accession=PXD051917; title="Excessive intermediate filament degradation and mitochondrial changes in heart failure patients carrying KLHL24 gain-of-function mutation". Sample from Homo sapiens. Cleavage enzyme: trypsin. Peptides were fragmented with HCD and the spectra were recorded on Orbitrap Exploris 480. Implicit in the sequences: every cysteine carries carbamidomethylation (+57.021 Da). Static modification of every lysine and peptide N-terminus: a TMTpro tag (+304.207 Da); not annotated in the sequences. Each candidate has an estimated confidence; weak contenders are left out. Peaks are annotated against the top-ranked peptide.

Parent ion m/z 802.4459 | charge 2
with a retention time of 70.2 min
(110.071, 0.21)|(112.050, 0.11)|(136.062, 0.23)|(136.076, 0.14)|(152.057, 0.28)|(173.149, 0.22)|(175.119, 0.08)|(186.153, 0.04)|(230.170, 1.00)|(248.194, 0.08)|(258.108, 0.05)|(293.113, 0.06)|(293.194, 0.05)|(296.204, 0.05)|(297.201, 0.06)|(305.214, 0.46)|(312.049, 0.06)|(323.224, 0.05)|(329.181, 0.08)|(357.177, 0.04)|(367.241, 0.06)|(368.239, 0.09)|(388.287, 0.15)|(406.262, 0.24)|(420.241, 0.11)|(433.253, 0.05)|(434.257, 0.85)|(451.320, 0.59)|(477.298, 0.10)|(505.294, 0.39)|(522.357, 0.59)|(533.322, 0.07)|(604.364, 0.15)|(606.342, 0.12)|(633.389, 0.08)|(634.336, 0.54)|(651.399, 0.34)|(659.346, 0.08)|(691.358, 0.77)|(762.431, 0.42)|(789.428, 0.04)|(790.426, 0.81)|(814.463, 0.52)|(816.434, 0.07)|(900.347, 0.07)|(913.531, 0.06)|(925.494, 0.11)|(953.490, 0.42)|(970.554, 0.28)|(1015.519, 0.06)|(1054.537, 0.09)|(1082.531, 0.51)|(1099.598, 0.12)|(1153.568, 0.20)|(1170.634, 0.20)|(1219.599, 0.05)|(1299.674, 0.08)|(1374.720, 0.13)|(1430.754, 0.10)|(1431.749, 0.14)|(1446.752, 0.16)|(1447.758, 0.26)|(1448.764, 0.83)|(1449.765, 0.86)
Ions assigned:
mz,ion
451.320,y1 +K
522.357,y2 +A
651.399,y3 +E
814.463,y4 +Y
913.531,y5 +V
970.554,y6 +G
1099.598,y7 +E
1170.634,y8 +A
434.257,b1 +E
505.294,b2 +A
634.336,b3 +E
691.358,b4 +G
790.426,b5 +V
953.490,b6 +Y
1082.531,b7 +E
1153.568,b8 +A
633.389,y3-H2O
406.262,a1
477.298,a2
606.342,a3
762.431,a5
925.494,a6
1054.537,a7
258.108,internal AEG
293.113,internal YE
357.177,internal AEGV
136.076,imm(Y)
305.214,intact tag
Peptide: EAEGVYEAK
Confidence: 99%
Modified residues: only the fixed ones
Elemental formula: C59[13C]14H116N12[15N]4O23
Precursor mass error: +1.4 ppm
Explained intensity: 60%
Bonds covered: 8 of 8
Residues whose order the peaks leave open: none